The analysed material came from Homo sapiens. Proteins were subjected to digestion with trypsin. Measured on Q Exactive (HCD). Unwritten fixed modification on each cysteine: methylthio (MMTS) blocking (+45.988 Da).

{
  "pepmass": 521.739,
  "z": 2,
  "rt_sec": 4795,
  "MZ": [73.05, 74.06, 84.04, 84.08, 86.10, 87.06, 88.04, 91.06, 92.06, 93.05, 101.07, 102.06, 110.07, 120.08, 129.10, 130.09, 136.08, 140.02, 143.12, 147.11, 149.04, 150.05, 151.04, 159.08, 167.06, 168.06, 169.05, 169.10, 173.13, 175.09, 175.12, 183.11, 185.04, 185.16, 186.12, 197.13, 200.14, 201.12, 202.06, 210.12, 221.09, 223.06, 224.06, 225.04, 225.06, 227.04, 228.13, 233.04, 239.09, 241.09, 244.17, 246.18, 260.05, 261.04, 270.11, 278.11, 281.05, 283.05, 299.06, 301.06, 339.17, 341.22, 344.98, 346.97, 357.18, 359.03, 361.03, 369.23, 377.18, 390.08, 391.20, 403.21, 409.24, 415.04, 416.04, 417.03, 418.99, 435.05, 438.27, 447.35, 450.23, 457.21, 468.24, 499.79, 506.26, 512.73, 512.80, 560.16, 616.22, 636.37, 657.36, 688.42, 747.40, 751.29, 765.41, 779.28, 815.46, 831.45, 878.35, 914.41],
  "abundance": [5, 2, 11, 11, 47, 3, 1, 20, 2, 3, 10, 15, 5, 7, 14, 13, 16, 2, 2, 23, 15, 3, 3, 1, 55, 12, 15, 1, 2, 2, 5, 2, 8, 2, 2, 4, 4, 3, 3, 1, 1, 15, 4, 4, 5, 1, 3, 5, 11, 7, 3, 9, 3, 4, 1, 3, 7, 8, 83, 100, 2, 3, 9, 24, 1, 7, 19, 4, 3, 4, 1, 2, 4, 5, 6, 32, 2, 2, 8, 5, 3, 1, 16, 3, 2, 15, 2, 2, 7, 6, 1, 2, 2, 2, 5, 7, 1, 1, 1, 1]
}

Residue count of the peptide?
It contains 8 residues.

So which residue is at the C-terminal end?
K, that is, lysine.

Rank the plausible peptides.
QCEINYVK
Certainty: high

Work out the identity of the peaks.
imm(E-H2O) 84.04; imm(K-NH3) 84.08; imm(L/I) 86.10; imm(N) 87.06; a1 101.07; imm(E) 102.06; y1-H2O 129.10; y1-NH3 130.09; imm(Y) 136.08; y1 147.11; y2 246.18; b2-H2O 260.05; b2-NH3 261.04; internal EIN-H2O 339.17; internal EIN 357.18; internal NYV 377.18; b3-NH3 390.08; internal INY 391.20; y3 409.24; y4-NH3 506.26; p-H2O^2+ 512.73; b5-H2O 616.22; y5 636.37; y6-H2O 747.40; y6 765.41; b6-H2O 779.28; b7-H2O 878.35; y7 914.41

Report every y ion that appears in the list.
y1, y2, y3, y5, y6 and y7.

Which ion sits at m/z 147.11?
The peak at m/z 147.11 belongs to y1, i.e. the last residue (K), charge 1+.

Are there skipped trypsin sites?
None.